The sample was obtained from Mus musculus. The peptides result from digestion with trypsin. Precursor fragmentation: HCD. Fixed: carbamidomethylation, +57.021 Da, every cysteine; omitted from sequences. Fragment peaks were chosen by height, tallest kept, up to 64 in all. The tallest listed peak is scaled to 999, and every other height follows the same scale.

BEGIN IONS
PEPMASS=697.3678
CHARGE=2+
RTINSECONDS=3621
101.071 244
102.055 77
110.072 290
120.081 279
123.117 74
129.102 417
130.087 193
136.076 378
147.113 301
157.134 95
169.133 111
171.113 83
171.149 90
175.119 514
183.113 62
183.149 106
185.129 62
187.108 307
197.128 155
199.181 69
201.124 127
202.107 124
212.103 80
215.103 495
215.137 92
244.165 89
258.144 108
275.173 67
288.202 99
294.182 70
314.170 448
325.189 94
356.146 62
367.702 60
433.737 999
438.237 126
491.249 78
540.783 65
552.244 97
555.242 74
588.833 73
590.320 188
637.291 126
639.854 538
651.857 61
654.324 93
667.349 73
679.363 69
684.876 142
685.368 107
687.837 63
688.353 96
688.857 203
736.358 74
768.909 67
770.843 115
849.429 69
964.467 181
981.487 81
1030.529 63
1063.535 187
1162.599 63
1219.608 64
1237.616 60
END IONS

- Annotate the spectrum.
  y6^2+ at 433.737 | y10^2+ at 639.854 | y1 at 175.119 | b2 at 215.103 | b3 at 314.170 | imm. Y at 136.076 | a2 at 187.108 | precursor-NH3^2+ at 688.857 | y9^2+ at 590.320 | y8-NH3 at 1063.535 | y7-NH3 at 964.467 | y4-NH3 at 637.291 | precursor-H2O^2+ at 688.353 | y7 at 981.487 | y7^2+ at 491.249 | y5-NH3 at 736.358 | y6-NH3 at 849.429 | y8^2+ at 540.783 | b10 at 1219.608 | y9-NH3 at 1162.599

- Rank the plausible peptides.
  1) DVVVDLVCYRR (0.99)

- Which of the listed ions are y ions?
  y1, y6, y7, y8, y9 and y10.